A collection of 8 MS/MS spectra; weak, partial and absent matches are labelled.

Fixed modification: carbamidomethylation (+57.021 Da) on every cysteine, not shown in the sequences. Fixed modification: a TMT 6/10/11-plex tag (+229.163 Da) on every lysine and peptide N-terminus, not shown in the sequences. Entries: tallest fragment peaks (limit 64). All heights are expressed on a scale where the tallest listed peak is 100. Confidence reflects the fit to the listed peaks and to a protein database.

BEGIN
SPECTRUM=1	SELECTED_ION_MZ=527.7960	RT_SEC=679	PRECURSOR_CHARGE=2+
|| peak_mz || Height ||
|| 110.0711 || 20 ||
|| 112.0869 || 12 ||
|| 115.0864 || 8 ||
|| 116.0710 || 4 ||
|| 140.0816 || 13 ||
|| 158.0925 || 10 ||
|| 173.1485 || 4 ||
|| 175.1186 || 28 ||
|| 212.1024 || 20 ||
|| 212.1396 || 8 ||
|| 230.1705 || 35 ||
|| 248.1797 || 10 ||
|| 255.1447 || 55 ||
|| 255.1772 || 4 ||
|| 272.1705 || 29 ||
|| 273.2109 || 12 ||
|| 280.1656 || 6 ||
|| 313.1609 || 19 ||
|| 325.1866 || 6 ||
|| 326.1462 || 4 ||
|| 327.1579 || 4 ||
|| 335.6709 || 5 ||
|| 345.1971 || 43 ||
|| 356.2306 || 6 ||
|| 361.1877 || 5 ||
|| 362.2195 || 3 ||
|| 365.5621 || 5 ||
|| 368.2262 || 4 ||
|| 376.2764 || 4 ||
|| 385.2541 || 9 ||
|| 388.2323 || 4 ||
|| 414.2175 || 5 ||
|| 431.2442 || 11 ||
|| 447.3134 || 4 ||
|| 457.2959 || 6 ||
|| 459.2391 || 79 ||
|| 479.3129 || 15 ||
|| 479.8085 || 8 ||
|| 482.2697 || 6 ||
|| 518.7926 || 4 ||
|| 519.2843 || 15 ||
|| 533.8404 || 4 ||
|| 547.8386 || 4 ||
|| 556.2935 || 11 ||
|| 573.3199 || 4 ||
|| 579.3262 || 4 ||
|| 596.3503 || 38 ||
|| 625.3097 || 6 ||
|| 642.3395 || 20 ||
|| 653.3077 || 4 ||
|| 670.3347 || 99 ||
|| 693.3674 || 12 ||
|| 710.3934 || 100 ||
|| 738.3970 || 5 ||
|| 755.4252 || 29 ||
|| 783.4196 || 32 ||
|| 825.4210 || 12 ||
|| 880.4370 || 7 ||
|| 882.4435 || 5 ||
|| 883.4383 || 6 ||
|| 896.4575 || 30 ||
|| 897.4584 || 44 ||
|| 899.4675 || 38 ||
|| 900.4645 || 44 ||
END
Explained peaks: 175.1186 = y1 | 385.2541 = y3 | 596.3503 = y5 | 710.3934 = y7 | 345.1971 = b1 | 459.2391 = b3 | 556.2935 = b4 | 670.3347 = b5 | 158.0925 = y1-NH3 | 368.2262 = y3-NH3 | 482.2697 = y4-NH3 | 579.3262 = y5-NH3 | 693.3674 = y7-NH3 | 653.3077 = b5-NH3 | 431.2442 = a3 | 642.3395 = a5 | 518.7926 = p-H2O²⁺ | 519.2843 = p-NH3²⁺ | 212.1024 = int PN | 325.1866 = int NPL | 326.1462 = int GGPN | 112.0869 = Imm-R-NH3 | 230.1705 = intact tag
Assignment: DGGPNPLR
Match probability: 0.15
Also possible: DGPGNPLR, probability 0.05; DGPGNLPR, probability 0.05

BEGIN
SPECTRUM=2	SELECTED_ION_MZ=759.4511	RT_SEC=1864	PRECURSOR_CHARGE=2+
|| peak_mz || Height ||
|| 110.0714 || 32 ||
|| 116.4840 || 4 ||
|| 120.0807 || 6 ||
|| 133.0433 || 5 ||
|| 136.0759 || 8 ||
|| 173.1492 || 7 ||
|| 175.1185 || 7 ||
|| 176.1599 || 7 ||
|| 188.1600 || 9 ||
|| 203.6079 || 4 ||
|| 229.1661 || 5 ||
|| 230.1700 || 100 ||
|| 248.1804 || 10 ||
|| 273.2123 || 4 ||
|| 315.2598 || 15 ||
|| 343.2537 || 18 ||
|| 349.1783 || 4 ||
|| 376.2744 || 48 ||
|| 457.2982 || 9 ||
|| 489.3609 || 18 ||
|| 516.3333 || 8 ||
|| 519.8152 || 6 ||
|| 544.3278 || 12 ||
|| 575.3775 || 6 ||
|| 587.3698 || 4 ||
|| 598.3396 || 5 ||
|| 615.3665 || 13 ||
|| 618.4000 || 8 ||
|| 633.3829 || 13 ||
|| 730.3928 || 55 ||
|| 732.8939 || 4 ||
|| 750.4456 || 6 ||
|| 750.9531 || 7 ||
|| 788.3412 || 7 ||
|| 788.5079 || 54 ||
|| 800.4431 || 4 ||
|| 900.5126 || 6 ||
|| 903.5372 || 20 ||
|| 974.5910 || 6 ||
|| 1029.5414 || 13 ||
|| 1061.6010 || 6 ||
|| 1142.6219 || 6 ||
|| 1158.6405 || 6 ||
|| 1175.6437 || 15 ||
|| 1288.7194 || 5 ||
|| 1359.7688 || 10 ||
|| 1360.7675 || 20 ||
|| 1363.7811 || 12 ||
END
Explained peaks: 376.2744 = y1 | 489.3609 = y2 | 618.4000 = y3 | 1061.6010 = y7 | 1175.6437 = y8 | 343.2537 = b1 | 457.2982 = b2 | 1029.5414 = b7 | 1142.6219 = b8 | 315.2598 = a1 | 750.4456 = p-H2O²⁺ | 230.1700 = intact tag | 750.9531 = p-H2O²⁺ M+1
Assignment: LNLSQDEIK
Match probability: 0.75

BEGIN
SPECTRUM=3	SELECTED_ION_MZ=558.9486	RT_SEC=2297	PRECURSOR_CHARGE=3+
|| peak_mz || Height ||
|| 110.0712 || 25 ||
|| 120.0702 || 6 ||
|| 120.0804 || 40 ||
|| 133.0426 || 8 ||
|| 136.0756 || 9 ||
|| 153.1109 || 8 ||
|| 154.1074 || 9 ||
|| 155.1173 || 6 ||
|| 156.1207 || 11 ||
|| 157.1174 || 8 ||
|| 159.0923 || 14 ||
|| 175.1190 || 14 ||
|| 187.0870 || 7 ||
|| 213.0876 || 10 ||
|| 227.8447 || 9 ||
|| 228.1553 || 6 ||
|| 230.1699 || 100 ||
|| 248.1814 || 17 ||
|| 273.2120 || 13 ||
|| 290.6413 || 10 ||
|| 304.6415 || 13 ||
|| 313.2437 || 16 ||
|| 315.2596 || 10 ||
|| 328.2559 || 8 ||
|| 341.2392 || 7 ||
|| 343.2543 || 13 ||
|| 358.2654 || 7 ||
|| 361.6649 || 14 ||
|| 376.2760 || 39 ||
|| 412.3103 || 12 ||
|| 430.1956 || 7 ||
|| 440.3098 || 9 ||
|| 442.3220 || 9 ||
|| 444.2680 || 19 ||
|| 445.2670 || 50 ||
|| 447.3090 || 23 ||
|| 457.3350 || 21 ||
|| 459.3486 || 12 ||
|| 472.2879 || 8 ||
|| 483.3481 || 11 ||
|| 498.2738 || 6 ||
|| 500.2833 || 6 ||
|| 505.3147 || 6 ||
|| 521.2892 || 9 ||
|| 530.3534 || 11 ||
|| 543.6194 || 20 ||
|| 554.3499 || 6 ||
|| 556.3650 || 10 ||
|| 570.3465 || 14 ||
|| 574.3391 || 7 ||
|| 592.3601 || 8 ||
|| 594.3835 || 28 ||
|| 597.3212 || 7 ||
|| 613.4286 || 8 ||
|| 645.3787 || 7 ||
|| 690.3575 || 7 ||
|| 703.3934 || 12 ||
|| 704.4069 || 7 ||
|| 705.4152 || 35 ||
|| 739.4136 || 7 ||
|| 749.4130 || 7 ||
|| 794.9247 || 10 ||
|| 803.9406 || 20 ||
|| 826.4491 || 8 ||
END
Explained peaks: -
Assignment: no peptide assigned

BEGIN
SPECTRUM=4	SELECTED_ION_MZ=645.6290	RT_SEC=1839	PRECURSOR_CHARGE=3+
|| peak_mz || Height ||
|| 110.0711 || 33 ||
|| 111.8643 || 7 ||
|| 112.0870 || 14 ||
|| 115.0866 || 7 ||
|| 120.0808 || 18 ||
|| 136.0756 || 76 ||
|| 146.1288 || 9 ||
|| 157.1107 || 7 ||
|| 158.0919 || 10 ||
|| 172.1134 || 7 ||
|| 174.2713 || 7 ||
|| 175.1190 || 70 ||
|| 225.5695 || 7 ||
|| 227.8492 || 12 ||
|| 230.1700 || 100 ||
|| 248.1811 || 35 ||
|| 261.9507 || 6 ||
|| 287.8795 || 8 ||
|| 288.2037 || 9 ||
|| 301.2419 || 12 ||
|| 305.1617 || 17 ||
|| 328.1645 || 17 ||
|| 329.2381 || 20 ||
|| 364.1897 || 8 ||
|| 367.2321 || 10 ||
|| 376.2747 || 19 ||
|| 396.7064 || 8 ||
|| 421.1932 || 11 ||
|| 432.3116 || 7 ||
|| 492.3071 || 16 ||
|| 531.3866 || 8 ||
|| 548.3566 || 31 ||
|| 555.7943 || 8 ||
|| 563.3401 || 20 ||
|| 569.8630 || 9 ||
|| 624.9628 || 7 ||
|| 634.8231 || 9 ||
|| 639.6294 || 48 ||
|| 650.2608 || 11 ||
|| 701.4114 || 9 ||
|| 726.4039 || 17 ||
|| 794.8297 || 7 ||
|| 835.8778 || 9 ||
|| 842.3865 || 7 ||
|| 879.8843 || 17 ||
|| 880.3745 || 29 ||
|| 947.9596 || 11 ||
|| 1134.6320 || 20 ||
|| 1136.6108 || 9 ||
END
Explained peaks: -
Assignment: no confident match

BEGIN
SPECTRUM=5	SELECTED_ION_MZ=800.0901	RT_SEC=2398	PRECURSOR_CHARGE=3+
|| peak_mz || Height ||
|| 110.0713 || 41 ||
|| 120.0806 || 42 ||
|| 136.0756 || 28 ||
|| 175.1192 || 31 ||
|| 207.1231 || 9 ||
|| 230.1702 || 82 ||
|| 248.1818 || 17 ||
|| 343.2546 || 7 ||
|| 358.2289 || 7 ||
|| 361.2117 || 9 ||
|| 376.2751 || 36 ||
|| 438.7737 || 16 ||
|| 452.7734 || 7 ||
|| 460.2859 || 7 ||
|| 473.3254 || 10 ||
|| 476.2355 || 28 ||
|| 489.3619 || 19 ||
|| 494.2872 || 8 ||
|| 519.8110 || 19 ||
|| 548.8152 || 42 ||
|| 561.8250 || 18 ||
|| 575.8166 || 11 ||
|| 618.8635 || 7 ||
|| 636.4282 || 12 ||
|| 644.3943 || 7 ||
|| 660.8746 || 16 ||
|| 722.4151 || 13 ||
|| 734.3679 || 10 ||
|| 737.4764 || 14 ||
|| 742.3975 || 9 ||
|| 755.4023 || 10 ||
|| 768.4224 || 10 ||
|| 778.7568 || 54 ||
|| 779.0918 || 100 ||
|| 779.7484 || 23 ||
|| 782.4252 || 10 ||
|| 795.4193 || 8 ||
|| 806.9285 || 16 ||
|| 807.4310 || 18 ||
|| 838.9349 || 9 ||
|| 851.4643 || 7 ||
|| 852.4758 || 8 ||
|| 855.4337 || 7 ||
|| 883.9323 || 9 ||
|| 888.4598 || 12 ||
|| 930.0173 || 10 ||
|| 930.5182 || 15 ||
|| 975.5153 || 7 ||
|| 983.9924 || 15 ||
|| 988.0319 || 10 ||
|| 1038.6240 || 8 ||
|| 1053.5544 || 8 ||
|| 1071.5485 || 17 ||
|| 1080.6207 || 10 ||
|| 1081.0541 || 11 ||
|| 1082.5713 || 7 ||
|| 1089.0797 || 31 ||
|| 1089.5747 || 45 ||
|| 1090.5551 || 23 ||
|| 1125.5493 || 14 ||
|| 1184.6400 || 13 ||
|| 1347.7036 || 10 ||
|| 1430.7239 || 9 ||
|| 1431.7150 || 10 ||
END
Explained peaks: 175.1192 = y1 | 460.2859 = y4 | 722.4151 = y6 | 851.4643 = y7 | 1071.5485 = y9 | 1184.6400 = y10 | 1347.7036 = y11 | 361.2117 = b1 | 476.2355 = b2 | 452.7734 = b4²⁺ | 838.9349 = b10²⁺ | 1053.5544 = y9-H2O | 778.7568 = p-CH4SO³⁺ | 136.0756 = Imm-Y | 230.1702 = intact tag | 779.0918 = p-CH4SO³⁺ M+1
Assignment: MDAKM[+15.9949]YLGYEYVTAIR
Match probability: 0.99

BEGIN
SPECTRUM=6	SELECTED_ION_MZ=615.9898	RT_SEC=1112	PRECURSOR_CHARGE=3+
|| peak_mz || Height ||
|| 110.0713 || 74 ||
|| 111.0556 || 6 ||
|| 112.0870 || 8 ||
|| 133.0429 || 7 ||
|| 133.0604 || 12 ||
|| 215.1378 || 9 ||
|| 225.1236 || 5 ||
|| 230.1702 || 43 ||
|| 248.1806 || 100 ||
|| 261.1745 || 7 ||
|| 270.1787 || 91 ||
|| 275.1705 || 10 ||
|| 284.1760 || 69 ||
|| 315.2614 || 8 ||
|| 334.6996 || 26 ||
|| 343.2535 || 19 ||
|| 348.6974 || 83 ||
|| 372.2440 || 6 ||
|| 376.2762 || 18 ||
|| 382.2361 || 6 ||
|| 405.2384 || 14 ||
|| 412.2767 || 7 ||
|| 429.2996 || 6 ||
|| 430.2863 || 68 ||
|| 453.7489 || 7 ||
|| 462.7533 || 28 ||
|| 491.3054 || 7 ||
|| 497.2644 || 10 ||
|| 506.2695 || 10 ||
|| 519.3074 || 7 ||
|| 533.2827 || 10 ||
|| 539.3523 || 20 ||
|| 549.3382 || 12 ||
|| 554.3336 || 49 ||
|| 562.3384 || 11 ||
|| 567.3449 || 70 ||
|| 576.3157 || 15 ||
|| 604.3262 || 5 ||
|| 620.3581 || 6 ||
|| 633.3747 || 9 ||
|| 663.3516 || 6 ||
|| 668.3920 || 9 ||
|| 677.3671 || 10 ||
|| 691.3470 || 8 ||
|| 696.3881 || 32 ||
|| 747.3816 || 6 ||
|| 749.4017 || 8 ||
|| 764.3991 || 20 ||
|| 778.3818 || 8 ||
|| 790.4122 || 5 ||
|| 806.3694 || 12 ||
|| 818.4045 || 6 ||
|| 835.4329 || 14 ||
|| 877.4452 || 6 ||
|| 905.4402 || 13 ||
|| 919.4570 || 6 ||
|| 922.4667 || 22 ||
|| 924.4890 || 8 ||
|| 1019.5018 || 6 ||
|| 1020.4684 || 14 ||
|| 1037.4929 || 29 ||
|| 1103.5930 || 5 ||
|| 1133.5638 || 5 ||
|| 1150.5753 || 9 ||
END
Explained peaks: 922.4667 = y7 | 1150.5753 = y9 | 343.2535 = b1 | 696.3881 = b4 | 348.6974 = b4²⁺ | 462.7533 = b6²⁺ | 576.3157 = b8²⁺ | 905.4402 = y7-NH3 | 453.7489 = b6-H2O²⁺ | 315.2614 = a1 | 668.3920 = a4 | 110.0713 = Imm-H | 112.0870 = Imm-R-NH3 | 230.1702 = intact tag
Assignment: LTHDVELNLDYER
Match probability: 0.30

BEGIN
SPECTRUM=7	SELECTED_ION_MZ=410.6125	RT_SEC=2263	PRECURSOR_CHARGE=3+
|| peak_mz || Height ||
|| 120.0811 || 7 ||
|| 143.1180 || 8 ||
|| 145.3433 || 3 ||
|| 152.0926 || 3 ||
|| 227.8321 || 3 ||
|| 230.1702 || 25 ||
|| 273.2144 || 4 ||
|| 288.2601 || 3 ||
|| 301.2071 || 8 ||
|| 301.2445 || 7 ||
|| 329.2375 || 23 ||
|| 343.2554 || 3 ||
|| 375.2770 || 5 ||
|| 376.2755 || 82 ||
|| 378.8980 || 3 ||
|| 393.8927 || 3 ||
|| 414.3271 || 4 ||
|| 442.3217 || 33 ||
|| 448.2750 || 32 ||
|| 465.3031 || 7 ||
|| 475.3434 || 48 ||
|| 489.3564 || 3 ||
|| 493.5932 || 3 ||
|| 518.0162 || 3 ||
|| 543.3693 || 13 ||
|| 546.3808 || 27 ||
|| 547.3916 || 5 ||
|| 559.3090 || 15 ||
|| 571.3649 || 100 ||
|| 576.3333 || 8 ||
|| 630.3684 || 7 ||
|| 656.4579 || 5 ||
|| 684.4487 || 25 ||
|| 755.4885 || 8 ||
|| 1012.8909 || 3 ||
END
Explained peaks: 376.2755 = y1 | 475.3434 = y2 | 546.3808 = y3 | 329.2375 = b1 | 442.3217 = b2 | 571.3649 = b3 | 684.4487 = b4 | 755.4885 = b5 | 301.2445 = a1 | 414.3271 = a2 | 543.3693 = a3 | 656.4579 = a4 | 230.1702 = intact tag
Assignment: VIELAVK
Match probability: 0.90

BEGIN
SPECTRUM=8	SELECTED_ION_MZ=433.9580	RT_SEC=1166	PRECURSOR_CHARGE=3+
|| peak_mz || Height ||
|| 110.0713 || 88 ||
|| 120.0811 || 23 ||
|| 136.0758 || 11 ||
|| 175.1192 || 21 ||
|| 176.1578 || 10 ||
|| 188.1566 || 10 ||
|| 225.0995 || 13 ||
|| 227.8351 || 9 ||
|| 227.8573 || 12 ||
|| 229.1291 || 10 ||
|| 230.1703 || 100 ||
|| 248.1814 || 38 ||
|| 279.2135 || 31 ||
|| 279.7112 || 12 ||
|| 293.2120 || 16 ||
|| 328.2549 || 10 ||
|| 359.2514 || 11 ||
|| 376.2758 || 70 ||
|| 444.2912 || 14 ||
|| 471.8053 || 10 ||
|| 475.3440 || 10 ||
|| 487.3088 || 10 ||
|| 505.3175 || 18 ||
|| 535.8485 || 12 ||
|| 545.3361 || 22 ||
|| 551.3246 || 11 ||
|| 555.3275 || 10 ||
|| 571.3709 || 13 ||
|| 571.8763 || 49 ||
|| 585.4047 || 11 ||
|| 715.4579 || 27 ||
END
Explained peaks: -
Assignment: not identified

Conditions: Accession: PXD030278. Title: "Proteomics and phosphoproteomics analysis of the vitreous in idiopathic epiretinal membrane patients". organism=Homo sapiens. The enzyme used for digestion was trypsin. Which instrument and fragmentation? Orbitrap Exploris 480 and HCD.